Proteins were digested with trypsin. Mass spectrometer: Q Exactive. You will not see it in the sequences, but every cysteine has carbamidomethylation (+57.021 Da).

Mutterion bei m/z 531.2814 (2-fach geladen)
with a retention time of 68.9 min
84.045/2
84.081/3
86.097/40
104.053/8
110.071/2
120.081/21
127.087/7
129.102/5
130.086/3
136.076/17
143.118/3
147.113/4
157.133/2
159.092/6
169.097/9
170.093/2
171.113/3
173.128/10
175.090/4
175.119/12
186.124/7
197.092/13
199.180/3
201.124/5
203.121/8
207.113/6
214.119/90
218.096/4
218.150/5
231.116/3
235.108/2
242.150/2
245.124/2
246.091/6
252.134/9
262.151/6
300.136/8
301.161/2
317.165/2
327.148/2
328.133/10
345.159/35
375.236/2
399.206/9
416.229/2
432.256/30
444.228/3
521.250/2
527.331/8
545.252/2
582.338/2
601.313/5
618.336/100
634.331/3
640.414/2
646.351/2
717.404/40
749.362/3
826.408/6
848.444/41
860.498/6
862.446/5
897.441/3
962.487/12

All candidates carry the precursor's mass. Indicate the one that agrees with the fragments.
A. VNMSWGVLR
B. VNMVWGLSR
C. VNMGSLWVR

B, VNMVWGLSR. The counts of b and y ions that match are 6 for A, 11 for B and 6 for C.

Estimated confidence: high
Fragment annotation:
mz,ion
86.097,immonium L/I
104.053,immonium M
143.118,int. GL-CO
159.092,immonium W
171.113,int. GL
175.119,y1
186.124,a2
197.092,b2-NH3
203.121,int. MV-CO
214.119,b2
218.096,int. NM-CO
231.116,int. MV
245.124,y2-NH3
246.091,int. NM
262.151,y2
301.161,y5-NH3^2
317.165,a3
327.148,b3-H2O
328.133,b3-NH3
345.159,b3
375.236,y3
416.229,a4
432.256,y4
444.228,b4
601.313,y5-NH3
618.336,y5
717.404,y6
848.444,y7
962.487,y8
Another precursor seems to contribute: SILDLCVSR [z=2] - b2 201.124, y4 521.250, y5 634.331, y6 749.362, y7 862.446